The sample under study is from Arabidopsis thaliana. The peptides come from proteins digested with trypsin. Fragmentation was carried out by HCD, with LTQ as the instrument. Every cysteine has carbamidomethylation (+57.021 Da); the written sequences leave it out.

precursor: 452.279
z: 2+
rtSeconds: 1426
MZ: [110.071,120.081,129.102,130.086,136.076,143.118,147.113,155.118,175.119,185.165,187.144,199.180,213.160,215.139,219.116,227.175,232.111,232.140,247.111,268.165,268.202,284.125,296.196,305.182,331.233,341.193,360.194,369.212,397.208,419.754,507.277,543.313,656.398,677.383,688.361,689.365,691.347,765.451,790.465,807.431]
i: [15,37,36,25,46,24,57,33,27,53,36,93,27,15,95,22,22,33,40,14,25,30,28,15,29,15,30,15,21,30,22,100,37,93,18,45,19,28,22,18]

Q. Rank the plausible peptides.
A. LLGITTGTK
Chance of being right: 99%

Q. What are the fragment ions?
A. 129.10 y1-H2O, 130.09 y1-NH3, 147.11 y1, 199.18 a2, 227.18 b2, 305.18 y3, 507.28 y5, 656.40 b7, 677.38 y7, 790.47 y8

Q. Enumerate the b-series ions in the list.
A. b2 and b7.

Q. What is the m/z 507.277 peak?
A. The peak at m/z 507.277 comes from y5, that is, the last 5 residues (TTGTK), charge 1+.

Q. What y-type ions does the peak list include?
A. y1, y3, y5, y7 and y8.

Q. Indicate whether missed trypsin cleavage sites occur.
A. None were missed.